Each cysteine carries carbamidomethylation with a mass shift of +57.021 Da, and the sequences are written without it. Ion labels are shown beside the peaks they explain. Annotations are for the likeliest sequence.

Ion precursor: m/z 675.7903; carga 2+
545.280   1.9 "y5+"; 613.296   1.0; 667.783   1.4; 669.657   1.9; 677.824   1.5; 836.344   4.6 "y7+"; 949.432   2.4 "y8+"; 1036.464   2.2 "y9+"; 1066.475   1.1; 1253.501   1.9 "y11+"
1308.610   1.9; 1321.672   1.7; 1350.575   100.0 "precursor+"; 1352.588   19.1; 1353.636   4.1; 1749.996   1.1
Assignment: PGCSLCMGNQAR (0.90)
PTMs: only the fixed ones
Calculated monoisotopic mass: 1349.5639 Da
Error: +1.6 ppm
Explained intensity: 76%
Backbone bonds with an ion: 5 of 11
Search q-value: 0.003
Neutral mass: 1349.566 Da
Cleavage: one end was not made by the enzyme

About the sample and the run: The origin of the sample is Escherichia coli. Conditions of this sample: material: affinity-purified GFP-mCherry reporter protein; extract: trypsin and chymotrypsin digest. Digestion protease: trypsin. Acquired on timsTOF Pro.